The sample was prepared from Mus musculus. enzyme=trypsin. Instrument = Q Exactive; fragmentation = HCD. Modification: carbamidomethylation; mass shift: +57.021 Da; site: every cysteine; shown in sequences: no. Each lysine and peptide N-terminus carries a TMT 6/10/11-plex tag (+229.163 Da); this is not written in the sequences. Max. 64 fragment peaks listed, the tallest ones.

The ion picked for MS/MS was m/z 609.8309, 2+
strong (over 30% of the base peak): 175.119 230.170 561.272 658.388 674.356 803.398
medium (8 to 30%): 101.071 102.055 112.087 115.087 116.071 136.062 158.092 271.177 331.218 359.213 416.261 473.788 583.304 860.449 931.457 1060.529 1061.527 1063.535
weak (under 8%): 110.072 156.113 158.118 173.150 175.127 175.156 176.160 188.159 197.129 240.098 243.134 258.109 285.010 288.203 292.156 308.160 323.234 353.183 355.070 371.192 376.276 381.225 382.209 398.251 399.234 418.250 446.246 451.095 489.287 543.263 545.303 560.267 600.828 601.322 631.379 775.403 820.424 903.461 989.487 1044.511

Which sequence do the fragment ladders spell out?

The precursor sits at m/z 609.8309 with charge 2+, so the neutral mass is 1217.647 Da.

Reading from the C-terminal end, the y series starts at water plus a proton (19.018):
y1 175.119: +156.101 = R
y2 288.203: +113.084 = L/I
y3 416.261: +128.058 = Q
y4 545.303: +129.042 = E
y5 658.388: +113.085 = L/I
y7 860.449: +202.061 = a gap (could be A + M, or D + S, in either order)
Gap from the last y ion to MH+: 358.21 = E with the terminal +229.16

From the N-terminus, the b series, with one proton (1.007) as its origin:
b1 359.213: +358.206 = E with the terminal +229.16
b2 446.246: +87.033 = S
b3 561.272: +115.026 = D
b4 674.356: +113.084 = L/I
b5 803.398: +129.042 = E
b6 931.457: +128.059 = Q
Delta mass, final b ion to full peptide (MH+ minus water): 269.19 = a gap (could be L/I + R, in either order)

Record: peptide ESDIEQLR, matched; mass 1217.645 Da, calculated. Note that the steps do not separate L from I.

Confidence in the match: 99%
Peak identities:
561.27: b3
175.12: y1
658.39: y5
230.17: cleaved tag
803.40: b5
674.36: b4
416.26: y3
931.46: b6
158.09: y1-NH3
359.21: b1
331.22: a1
860.45: y7
271.18: y2-NH3
101.07: immonium Q
112.09: immonium R-NH3
102.06: immonium E
288.20: y2
446.25: b2
903.46: a6
398.25: y3-H2O
775.40: a5
258.11: int(EQ)
243.13: int(IE)
371.19: int(IEQ)
240.10: int(EQ-H2O)
545.30: y4
399.23: y3-NH3
600.83: precursor-H2O^2
601.32: precursor-NH3^2
353.18: int(IEQ-H2O)
543.26: b3-H2O
418.25: a2